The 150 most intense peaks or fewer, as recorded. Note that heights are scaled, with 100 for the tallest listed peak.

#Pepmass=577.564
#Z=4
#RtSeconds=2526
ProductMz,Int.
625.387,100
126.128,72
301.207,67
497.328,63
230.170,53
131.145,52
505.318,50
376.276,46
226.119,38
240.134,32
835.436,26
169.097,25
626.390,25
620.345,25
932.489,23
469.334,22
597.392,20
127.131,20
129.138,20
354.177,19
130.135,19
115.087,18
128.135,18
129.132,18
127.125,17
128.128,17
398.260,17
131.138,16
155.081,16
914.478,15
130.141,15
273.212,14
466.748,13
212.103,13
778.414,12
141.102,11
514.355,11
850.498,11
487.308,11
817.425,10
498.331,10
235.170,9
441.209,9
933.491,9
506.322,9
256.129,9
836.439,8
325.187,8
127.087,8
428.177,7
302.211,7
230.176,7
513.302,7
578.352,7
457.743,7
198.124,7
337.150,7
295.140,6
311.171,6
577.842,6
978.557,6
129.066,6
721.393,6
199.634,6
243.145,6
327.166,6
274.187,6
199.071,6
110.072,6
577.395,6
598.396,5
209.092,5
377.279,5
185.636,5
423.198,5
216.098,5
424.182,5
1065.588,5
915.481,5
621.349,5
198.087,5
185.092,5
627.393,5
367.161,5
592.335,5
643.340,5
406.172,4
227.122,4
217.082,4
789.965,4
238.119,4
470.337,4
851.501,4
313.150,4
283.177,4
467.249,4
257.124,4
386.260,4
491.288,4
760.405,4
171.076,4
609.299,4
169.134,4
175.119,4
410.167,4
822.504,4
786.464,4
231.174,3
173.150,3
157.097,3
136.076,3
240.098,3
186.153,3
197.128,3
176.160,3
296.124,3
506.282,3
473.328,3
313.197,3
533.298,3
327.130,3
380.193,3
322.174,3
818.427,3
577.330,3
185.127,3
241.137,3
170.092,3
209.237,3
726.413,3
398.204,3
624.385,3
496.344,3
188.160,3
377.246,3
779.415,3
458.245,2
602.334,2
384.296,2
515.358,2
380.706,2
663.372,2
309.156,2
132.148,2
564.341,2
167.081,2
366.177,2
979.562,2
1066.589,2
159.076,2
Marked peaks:
reporter 126.13
PG-CO internal 127.09
reporter 127.13
reporter 127.13
reporter 128.13
reporter 128.14
reporter 129.13
reporter 129.14
reporter 130.14
reporter 130.14
reporter 131.14
reporter 131.15
reporter 13C 132.15
PA-CO internal 141.10
PG internal 155.08
SP-CO internal 157.10
GT internal 159.08
SP-H2O internal 167.08
PA internal 169.10
PV-CO internal 169.13
SP internal 185.09
PV internal 197.13
QS-H2O internal 198.09
QP-CO internal 198.12
TD-H2O internal 199.07
PGG internal 212.10
QS internal 216.10
TD internal 217.08
QP internal 226.12
QP internal 13C 227.12
whole tag 230.17
whole tag 13C 231.17
SPA-H2O internal 238.12
PAA internal 240.13
PAA internal 13C 241.14
SPA internal 256.13
QQ internal 257.12
a1 273.21
QSP-H2O internal 295.14
b1 301.21
b1 13C 302.21
PAAA internal 311.17
QSP internal 313.15
PVQ internal 325.19
SPAA internal 327.17
QPQ internal 354.18
y1 376.28
y1 13C 377.28
y5-H2O^2+ 380.71
b2 398.26
PGGTD internal 428.18
PQQS internal 441.21
y7-H2O^2+ 457.74
y7-H2O^2+ 13C 458.25
y7^2+ 466.75
y7^2+ 13C 467.25
a3 469.33
a3 13C 470.34
y2-H2O 487.31
b3 497.33
b3 13C 498.33
y2 505.32
y2 13C 506.32
a4 597.39
a4 13C 598.40
y3-H2O 602.33
PQQSPA internal 609.30
y3 620.35
y3 13C 621.35
b4 625.39
b4 13C 626.39
b4 13C2 627.39
y4 721.39
y5-H2O 760.41
y5 778.41
y5 13C 779.42
y6-H2O 817.43
y6-H2O 13C 818.43
a6 822.50
y6 835.44
y6 13C 836.44
b6 850.50
b6 13C 851.50
y7-H2O 914.48
y7-H2O 13C 915.48
y7 932.49
y7 13C 933.49
b7 978.56
b7 13C 979.56
b8 1065.59
b8 13C 1066.59
Proposed sequence: [TMT6plex]-APVQPQQSPAAAPGGTDEK[TMT6plex] (very high)
PTMs: a TMT 6/10/11-plex tag on the N-terminus and a TMT 6/10/11-plex tag on K19 | Molecular formula: C94[13C]8H165N25[15N]2O33 | Calculated monoisotopic mass: 2306.2272 Da | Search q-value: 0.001 | Protein match: 26S proteasome non-ATPase regulatory subunit 2 (PSMD2, Q13200) | Position in protein: 9-27 | Organism: Homo sapiens | Neutral mass: 2306.227 Da

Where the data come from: Material from Homo sapiens was analysed. Conditions of this sample: run type: fraction series; material: cells; fraction: 3. Enzyme used for proteolysis: trypsin. Peptides were fragmented with HCD and the spectra were recorded on Q Exactive HF.